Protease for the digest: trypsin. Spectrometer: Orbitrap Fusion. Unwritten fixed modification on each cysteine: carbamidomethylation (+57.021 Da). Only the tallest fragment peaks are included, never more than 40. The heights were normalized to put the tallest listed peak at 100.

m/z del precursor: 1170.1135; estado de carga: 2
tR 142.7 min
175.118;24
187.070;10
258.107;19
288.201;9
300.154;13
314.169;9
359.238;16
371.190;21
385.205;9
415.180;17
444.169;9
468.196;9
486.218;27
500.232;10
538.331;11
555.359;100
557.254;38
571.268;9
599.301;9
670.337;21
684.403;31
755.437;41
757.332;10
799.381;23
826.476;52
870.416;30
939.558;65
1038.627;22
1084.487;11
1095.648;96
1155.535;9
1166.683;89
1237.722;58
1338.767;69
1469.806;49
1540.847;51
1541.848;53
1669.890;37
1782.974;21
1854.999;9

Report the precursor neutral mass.
Using (m/z − 1.00728) × 2, the mass is 2338.212 Da.

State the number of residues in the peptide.
It contains 24 residues.

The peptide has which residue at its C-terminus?
The residue is arginine (R).

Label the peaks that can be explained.
175.118 y1 +R
288.201 y2 +L
359.238 y3 +A
555.359 y5 +PV
684.403 y6 +E
755.437 y7 +A
826.476 y8 +A
939.558 y9 +L
1038.627 y10 +V
1095.648 y11 +G
1166.683 y12 +A
1237.722 y13 +A
1338.767 y14 +T
1469.806 y15 +M
1540.847 y16 +A
1669.890 y17 +E
1782.974 y18 +L
187.070 b2 +AD
300.154 b3 +L
415.180 b4 +D
486.218 b5 +A
557.254 b6 +A
670.337 b7 +L
799.381 b8 +E
870.416 b9 +A
538.331 y5-NH3
1084.487 b11-H2O
1155.535 b12-H2O
258.107 int(DAA)
314.169 int(ALE)
371.190 int(LDAA)
385.205 int(AALE)
1541.848 y16 isotope

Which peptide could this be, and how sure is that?
ADLDAALEAMTAAGVLAAEPVALR
Match confidence: very strong